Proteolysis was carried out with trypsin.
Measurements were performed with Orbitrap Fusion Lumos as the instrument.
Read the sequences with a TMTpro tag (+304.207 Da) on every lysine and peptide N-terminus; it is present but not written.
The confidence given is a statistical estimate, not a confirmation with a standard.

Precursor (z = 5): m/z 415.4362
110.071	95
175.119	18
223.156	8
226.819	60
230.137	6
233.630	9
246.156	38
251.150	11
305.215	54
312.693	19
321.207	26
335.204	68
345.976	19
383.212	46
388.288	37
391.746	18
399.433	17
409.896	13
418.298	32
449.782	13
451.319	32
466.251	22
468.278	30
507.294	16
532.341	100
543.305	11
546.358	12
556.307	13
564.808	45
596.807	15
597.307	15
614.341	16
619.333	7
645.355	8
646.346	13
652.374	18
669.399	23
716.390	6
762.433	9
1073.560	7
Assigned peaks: 175.119: y1 +R, 246.156: y2 +A, 383.212: y3 +H, 596.807: y7^2, 646.346: y8^2 +V, 418.298: b1 +L, 532.341: b2 +N, 669.399: b3 +H, 335.204: b3^2, 391.746: b4^2 +L, 556.307: b7^2 +VDD, 466.251: y4-CH4SO, 564.808: y7-CH4SO^2, 614.341: y8-CH4SO^2, 652.374: b3-NH3, 223.156: int(HL-CO), 251.150: int(HL), 762.433: int(VDDK), 110.071: H immonium, 305.215: intact tag, 597.307: y7^2 M+1
Best match: LNHLVDDKM[+15.9949]HAR [very high]
Elemental formula: C77[13C]14H151N23[15N]4O25S | Explained intensity: 66% | Bond coverage: 9 of 11 | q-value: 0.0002 | Neutral mass: 2072.145 Da